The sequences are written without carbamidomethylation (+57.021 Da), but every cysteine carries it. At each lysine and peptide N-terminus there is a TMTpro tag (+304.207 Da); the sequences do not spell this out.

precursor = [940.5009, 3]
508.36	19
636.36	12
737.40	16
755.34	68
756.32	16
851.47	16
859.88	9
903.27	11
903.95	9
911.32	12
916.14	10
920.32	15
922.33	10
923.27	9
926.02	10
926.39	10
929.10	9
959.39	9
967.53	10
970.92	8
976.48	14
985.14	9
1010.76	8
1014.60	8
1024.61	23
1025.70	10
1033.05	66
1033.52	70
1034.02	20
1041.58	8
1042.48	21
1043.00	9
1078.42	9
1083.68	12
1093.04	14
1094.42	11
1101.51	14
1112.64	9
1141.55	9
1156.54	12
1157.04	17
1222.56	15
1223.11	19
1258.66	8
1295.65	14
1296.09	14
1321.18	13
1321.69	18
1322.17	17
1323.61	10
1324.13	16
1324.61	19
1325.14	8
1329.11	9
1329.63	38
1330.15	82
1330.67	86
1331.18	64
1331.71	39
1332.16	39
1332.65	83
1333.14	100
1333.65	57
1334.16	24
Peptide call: AYTDLSRPYSLFSYNTQGK (confidence 0.99)
Modified residues: only the fixed ones | Formula: C116[13C]14H197N27[15N]4O38 | Calculated monoisotopic mass: 2818.4787 Da | Error: +0.8 ppm | Bond coverage: 9 of 18 | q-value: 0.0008 | Protein match: Pentraxin family member (APCS, F7H1V9) | Position in protein: 58-76 | Organism: Macaca mulatta | Residues the ladder does not order: T3-D4, L5-F12, G18-K19
Annotated peaks: {"1033.52": "y15 2+", "755.34": "b4", "508.36": "y2", "756.32": "b4 isotope", "851.47": "y5", "737.40": "y4", "1222.56": "y18 2+", "1101.51": "y7", "1156.54": "b17 2+", "636.36": "y3", "985.14": "b14 2+", "1141.55": "y17 2+", "859.88": "b12 2+", "1014.60": "y6"}

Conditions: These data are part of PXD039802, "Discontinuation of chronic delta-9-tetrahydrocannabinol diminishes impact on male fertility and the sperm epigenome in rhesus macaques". The sample is from Macaca mulatta. Sample details: run type: fraction series; material: seminal fluid; mixed conditions: pre-THC, moderate THC, heavy THC and post-discontinuation samples plus pooled reference. Protease used: trypsin. Recorded on Orbitrap Fusion. Low-resolution MS/MS; allow 0.5 m/z on fragment masses.